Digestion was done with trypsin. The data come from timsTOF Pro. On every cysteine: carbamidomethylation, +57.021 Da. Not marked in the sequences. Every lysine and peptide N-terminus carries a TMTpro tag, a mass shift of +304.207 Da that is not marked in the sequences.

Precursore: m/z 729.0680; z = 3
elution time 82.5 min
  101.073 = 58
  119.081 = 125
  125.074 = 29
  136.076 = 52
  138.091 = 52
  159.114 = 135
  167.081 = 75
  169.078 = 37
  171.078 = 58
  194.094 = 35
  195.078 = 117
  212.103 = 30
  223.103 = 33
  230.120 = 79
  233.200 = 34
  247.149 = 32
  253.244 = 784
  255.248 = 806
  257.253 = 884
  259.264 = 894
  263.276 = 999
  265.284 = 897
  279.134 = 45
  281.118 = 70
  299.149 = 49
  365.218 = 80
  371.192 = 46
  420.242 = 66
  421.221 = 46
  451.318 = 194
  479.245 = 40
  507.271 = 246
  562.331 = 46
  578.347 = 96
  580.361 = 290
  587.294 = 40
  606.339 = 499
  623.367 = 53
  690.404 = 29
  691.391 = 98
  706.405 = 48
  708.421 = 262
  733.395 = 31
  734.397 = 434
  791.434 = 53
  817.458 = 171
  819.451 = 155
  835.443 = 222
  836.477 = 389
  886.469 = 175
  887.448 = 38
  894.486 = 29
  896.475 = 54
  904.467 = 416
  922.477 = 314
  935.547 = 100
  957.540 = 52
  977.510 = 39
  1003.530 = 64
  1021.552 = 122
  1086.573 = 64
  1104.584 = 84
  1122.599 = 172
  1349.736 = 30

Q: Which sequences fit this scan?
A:
  DSVQTSVTQVQQEK - 0.99

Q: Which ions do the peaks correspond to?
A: b1 = 420.242, y1 = 451.318, b2 = 507.271, a3 = 578.347, y2 = 580.361, b3 = 606.339, y3-H2O = 690.404, y3-NH3 = 691.391, a4 = 706.405, y3 = 708.421, b4 = 734.397, y4-NH3 = 819.451, b5 = 835.443, y4 = 836.477, a6 = 894.486, b6-H2O = 904.467, b6 = 922.477, y5 = 935.547, b7-H2O = 1003.530, b7 = 1021.552, b8-H2O = 1104.584, b8 = 1122.599

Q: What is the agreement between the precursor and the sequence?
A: The calculated m/z equals 729.0701; accordingly, the error equals -2.8 ppm.

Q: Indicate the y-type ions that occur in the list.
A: y1, y2, y3, y4 and y5.